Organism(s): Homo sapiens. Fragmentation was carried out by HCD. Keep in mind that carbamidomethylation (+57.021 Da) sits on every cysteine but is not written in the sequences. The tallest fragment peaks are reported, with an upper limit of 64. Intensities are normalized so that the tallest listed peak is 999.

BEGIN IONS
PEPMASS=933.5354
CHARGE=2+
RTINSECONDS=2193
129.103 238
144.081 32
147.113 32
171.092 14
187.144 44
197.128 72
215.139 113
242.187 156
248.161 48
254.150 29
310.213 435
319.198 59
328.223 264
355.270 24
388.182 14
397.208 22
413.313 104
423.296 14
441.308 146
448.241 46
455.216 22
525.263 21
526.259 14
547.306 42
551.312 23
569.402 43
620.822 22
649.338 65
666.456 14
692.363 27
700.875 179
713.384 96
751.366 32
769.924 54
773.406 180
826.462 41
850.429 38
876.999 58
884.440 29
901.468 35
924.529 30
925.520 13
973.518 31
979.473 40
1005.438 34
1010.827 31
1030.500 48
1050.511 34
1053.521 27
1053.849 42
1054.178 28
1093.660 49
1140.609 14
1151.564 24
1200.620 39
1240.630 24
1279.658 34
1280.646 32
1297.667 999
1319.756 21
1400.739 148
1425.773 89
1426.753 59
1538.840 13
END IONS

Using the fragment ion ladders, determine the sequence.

Precursor m/z 933.5354, charge 2+, neutral mass 1865.056 Da.

Reading from the C-terminal end, the y series starts at water plus a proton (19.018):
y1 147.113: +128.095 = K
y2 248.161: +101.048 = T
y3 319.198: +71.037 = A
y4 448.241: +129.043 = E
y5 547.306: +99.065 = V
y7 773.406: +226.100 = a gap that may be E + P (this step gives no order)
y8 901.468: +128.062 = Q
y9 1030.500: +129.032 = E
y11 1200.620: +170.120 = a gap that may be A + V, or G + L/I (this step gives no order)
y12 1297.667: +97.047 = P
y13 1425.773: +128.106 = K
y14 1538.840: +113.067 = L/I
MH+ exceeds the last y ion by 327.22, corresponding to a stretch that the mass alone does not identify

b ladder from the N-terminus, baseline proton = 1.007:
b2 215.139: +214.132 = a gap that may be L/I + T (this step gives no order)
b3 328.223: +113.084 = L/I
b4 441.308: +113.085 = L/I
b5 569.402: +128.094 = K
b6 666.456: +97.054 = P
b(n) 1093.660: +427.204 = a stretch that the mass alone does not identify
b(n) 1319.756: +226.096 = a gap that may be E + P (this step gives no order)

The steps fix [gap 214.132]LLKP[gap 170.120]EQ[gap 226.096]VEATK, where a mass stands for residues that they leave open. Each L may be isoleucine.

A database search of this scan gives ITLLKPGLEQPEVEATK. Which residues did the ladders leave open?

214.132 Da is IT, whose residues add up to 214.132.
170.120 Da is GL, whose residues add up to 170.106.
226.096 Da is PE, whose residues add up to 226.095.
The peptide's calculated mass is 1865.051 Da.

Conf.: secure
Interpreted peaks:
* 1297.667 = y12
* 310.213 = b3-H2O
* 328.223 = b3
* 129.103 = y1-H2O
* 773.406 = y7
* 242.187 = int(LK)
* 441.308 = b4
* 215.139 = b2
* 413.313 = a4
* 713.384 = y13++
* 1425.773 = y13
* 197.128 = b2-H2O
* 649.338 = y12++
* 319.198 = y3
* 876.999 = y16++
* 769.924 = y14++
* 1093.660 = b10
* 1030.500 = y9
* 248.161 = y2
* 448.241 = y4
* 187.144 = a2
* 569.402 = b5
* 547.306 = y5
* 826.462 = y15++
* 1200.620 = y11
* 901.468 = y8
* 1279.658 = y12-H2O
* 147.113 = y1
* 1280.646 = y12-NH3
* 924.529 = precursor-H2O++
* 884.440 = y8-NH3
* 355.270 = int(LLK)
* 455.216 = int(PEVE)
* 397.208 = int(PGLE)
* 1319.756 = b12
* 666.456 = b6
* 423.296 = b4-H2O
* 1538.840 = y14